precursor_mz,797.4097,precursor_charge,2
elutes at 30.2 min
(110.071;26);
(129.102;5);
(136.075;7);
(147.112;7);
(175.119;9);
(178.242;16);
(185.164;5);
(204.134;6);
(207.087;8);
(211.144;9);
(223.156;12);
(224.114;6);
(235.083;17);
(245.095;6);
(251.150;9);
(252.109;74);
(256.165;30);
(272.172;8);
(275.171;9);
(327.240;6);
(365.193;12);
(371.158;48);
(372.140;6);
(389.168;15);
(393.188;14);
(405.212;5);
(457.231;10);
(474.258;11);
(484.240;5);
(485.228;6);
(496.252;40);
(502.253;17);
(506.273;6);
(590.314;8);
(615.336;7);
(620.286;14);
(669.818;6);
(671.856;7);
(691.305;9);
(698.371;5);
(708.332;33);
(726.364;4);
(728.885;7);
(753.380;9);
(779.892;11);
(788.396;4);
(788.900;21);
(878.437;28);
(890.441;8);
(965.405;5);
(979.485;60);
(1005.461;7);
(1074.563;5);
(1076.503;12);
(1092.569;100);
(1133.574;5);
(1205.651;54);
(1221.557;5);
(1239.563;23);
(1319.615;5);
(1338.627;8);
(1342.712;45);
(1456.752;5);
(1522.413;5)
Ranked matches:
  HNHILTGLPDTYGR: very high
Modifications: none | Calculated mass: 1592.8059 Da | Matched intensity: 72% | Bonds covered: 9 of 13 | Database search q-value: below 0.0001 | Observed mass: 1592.805 Da
Fragment assignments: [(110.07, "Imm-H"), (136.08, "Imm-Y"), (175.12, "y1"), (211.14, "int(LP)"), (223.16, "int(HI-CO)"), (224.11, "a2"), (235.08, "b2-NH3"), (251.15, "int(HI)"), (252.11, "b2"), (365.19, "int(NHI)"), (371.16, "b3-H2O"), (372.14, "b3-NH3"), (389.17, "b3"), (474.26, "a4"), (484.24, "b4-H2O"), (485.23, "b4-NH3"), (496.25, "y4"), (502.25, "b4"), (615.34, "b5"), (671.86, "y12++"), (691.31, "y6-NH3"), (698.37, "b6-H2O"), (708.33, "y6"), (728.89, "y13++"), (788.90, "precursor-NH3++"), (878.44, "y8"), (979.49, "y9"), (1074.56, "y10-H2O"), (1092.57, "y10"), (1205.65, "y11"), (1342.71, "y12"), (1456.75, "y13")]
Another precursor seems to contribute: AALVYADHYSVEAGK, 2+, precursor 797.40. Ions: y1 147.11, y2 204.13, b3 256.17, y3 275.17, y6 590.31, y7 753.38, y8 890.44, y9 1005.46, y10 1076.50, y11 1239.56, y12 1338.63

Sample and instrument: Sample organism: Prevotella intermedia ATCC 25611 = DSM 20706. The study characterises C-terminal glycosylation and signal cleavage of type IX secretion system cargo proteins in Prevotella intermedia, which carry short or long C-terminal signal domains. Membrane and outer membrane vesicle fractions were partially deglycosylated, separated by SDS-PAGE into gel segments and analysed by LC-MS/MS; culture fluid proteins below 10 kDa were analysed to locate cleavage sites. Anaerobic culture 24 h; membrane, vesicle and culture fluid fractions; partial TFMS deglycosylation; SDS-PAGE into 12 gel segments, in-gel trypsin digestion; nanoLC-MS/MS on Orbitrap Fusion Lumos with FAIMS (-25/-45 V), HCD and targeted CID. Recorded for this sample: strain: ATCC 25611; medium: brain-heart infusion and tryptic soy broth with hemin, vitamin K and cysteine; time: 24 h growth. The proteins had been digested by trypsin. Mass spectrometer used: Orbitrap Fusion Lumos.